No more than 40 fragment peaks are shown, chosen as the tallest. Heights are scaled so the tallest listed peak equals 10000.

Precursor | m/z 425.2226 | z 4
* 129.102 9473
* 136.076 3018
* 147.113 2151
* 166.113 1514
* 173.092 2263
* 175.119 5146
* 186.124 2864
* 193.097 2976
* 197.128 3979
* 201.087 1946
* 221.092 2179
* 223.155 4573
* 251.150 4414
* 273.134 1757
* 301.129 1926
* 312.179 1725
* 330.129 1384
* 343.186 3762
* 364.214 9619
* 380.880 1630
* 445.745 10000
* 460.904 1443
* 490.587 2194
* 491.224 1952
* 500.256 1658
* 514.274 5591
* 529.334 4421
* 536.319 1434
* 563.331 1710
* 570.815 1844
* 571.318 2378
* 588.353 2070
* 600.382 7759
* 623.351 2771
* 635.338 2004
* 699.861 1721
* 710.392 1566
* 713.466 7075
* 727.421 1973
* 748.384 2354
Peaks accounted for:
  175.119 y1
  166.113 y2 2+
  727.421 y6
  364.214 y6 2+
  445.745 y7 2+
  514.274 y8 2+
  343.186 y8 3+
  570.815 y9 2+
  380.880 y9 3+
  635.338 y10 2+
  699.861 y11 2+
  490.587 y12 3+
  500.256 y4-NH3
  710.392 y6-NH3
  173.092 internal AE-CO
  201.087 internal AE
  223.155 internal LH-CO
  251.150 internal LH
  273.134 internal HY-CO
  301.129 internal HY
  330.129 internal AEE
  136.076 imm Y
  571.318 y9 2+ isotope
Call: [Carbamyl]-GKAEELHYPLGERR
Certainty: 99%
Chemical formula: C73H116N24O23
Theoretical neutral mass: 1696.8645 Da
Precursor error: -1.9 ppm
Backbone bonds with an ion: 9 of 13
From protein: Reticulocalbin-2 (RCN2, Q14257)
Protein positions: 23-36
Taxon: Homo sapiens

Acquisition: Sampled organism(s): Homo sapiens. The sample: clinical group: histologically normal; time: fetal; material: ovary; extract: basic reversed-phase peptide fractionation; method: basic reversed-phase fractionation, LTQ Orbitrap Elite; fraction: 13. Tandem mass spectra were obtained by HCD.